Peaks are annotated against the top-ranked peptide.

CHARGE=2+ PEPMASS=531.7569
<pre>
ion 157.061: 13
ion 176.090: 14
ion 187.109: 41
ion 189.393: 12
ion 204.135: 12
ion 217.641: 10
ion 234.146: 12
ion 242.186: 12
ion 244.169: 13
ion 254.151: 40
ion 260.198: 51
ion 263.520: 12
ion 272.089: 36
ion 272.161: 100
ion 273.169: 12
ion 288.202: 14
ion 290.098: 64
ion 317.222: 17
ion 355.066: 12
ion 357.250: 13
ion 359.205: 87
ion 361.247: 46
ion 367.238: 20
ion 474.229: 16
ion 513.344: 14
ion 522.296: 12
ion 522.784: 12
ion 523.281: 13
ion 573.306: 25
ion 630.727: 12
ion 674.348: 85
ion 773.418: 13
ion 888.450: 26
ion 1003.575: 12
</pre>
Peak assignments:
ion	m/z
y3+ +PSR	359.205
y4+ +D	474.229
y5+ +V	573.306
y6+ +T	674.348
y7+ +V	773.418
y8+ +D	888.450
b3+ +SSD	290.098
b2-H2O+	157.061
b3-H2O+	272.089
Call: SSDVTVDPSR - almost certain
Mods: none; Molecular formula: C42H71N13O19; Calculated mass: 1061.4989 Da; Order taken from the database: P8-R10

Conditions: Sample organism: Nicotiana benthamiana. Experimental condition: material: leaf; treatment: biotin labelling; extract: streptavidin enrichment of biotinylated proteins. Digestion of the proteins employed trypsin. For these measurements the instrument was Q Exactive and fragmentation was done by HCD.